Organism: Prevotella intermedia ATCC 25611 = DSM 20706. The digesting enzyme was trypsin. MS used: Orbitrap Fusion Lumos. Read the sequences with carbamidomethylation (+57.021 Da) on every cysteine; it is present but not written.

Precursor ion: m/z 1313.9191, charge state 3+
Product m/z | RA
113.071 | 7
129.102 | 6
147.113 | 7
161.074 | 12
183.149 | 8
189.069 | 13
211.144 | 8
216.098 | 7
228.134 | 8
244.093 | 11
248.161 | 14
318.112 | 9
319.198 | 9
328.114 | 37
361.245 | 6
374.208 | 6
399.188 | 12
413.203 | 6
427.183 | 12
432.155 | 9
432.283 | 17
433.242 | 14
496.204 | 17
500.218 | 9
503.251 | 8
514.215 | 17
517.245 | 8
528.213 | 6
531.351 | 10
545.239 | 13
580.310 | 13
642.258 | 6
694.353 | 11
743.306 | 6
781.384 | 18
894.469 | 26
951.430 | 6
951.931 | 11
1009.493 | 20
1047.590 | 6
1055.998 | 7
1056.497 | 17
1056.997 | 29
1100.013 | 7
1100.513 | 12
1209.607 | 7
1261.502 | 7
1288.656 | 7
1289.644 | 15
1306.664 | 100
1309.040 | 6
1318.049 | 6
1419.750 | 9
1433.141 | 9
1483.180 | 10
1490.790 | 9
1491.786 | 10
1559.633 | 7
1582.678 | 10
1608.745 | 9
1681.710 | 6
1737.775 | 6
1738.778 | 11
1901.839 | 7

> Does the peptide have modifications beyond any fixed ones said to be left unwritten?
No reportable modification.

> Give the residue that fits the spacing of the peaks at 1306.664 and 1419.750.
gap=113.086; residue=leucine or isoleucine (L/I); residue mass=113.084

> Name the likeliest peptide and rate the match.
GMENLNTSEVTNMSHMFNHCDALPSIDLSNFNTAK
Conf.: 0.98

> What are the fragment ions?
147.113  y(1)
319.198  y(3)
433.242  y(4)
580.310  y(5)
694.353  y(6)
781.384  y(7)
894.469  y(8)
1009.493  y(9)
1209.607  y(11)
1306.664  y(12)
1419.750  y(13)
1490.790  y(14)
1433.141  y(25) 2+
189.069  b(2)
318.112  b(3)
432.155  b(4)
545.239  b(5)
129.102  y(1)-H2O
1288.656  y(12)-H2O
1289.644  y(12)-NH3
528.213  b(5)-NH3
642.258  b(6)-NH3
743.306  b(7)-NH3
1309.040  b(23)-NH3 2+
161.074  a(2)
517.245  a(5)
183.149  int(LP-CO)
211.144  int(LP)
216.098  int(NT)
228.134  int(NL)
244.093  int(EN)
413.203  int(PSID)
1491.786  y(14) M+1

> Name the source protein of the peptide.
BspA family leucine-rich repeat surface protein (CUB97_00950, A0A2M8M6Z6), residues 120 to 154 (other genes whose proteins hold it: 12).